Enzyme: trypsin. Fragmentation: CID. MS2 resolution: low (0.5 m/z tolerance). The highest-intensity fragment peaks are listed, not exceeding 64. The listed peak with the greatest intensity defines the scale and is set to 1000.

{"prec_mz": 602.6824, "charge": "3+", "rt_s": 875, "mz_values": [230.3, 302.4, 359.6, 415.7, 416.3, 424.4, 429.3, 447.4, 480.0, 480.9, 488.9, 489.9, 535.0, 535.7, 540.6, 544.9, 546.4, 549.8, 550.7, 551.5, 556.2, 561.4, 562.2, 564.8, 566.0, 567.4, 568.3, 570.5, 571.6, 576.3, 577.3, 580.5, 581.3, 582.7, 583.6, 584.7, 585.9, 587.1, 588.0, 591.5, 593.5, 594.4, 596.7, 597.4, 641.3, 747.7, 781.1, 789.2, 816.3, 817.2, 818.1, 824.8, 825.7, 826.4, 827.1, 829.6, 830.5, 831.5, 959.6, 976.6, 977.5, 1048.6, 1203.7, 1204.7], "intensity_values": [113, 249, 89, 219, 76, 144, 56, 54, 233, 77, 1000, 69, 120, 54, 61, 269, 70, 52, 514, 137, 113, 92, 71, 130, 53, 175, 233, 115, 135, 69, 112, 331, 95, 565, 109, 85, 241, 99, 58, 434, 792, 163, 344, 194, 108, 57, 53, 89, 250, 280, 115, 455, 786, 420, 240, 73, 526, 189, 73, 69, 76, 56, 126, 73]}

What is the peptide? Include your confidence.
{"[+229.1629]-QK[+229.1629]DEEDK[+229.1629]AR": "99%"}

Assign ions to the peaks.
302.4 -> y3++, 359.6 -> y4++, 424.4 -> y5++, 480.0 -> y6-H2O++ or b4++, 488.9 -> y6++, 535.7 -> b5-H2O++, 544.9 -> b5++ or b8+++, 546.4 -> y7++, 593.5 -> b6-H2O++, 596.7 -> precursor-H2O+++, 781.1 -> b7++, 816.3 -> b8++, 830.5 -> b3+, 831.5 -> b3+ isotope, 959.6 -> b4+, 976.6 -> y6+, 1203.7 -> b6+, 1204.7 -> b6+ isotope

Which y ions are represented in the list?
y3, y4, y5, y6 and y7.

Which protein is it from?
AH receptor-interacting protein (AIP, O00170), residues 315 to 323.